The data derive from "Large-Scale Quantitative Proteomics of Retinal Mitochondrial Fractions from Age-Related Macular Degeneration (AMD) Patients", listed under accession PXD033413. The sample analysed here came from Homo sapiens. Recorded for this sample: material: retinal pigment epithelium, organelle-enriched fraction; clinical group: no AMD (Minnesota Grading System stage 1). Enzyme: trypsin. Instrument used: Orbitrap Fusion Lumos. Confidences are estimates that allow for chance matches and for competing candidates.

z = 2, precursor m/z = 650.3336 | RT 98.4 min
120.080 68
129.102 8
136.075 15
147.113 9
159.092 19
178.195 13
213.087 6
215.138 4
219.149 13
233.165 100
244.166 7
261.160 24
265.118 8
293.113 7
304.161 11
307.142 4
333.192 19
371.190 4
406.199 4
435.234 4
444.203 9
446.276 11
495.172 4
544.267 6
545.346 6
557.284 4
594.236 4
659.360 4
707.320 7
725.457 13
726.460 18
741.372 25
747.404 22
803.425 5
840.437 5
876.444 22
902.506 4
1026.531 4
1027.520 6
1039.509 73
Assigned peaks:
- immonium F, 120.080
- y1-H2O, 129.102
- immonium Y, 136.075
- y1, 147.113
- immonium W, 159.092
- a2, 233.165
- b2, 261.160
- YE-CO internal, 265.118
- YE internal, 293.113
- y2, 333.192
- IYE internal, 406.199
- y3, 446.276
- YESD internal, 495.172
- y4, 545.346
- y6, 747.404
- y7, 876.444
- y8, 1039.509
Best hit: FIYESDVLWK
Confidence: 99%
Mods: none
Chemical formula: C64H90N12O17
Calculated mass: 1298.6547 Da
Protein's organism: Homo sapiens
Observed mass: 1298.653 Da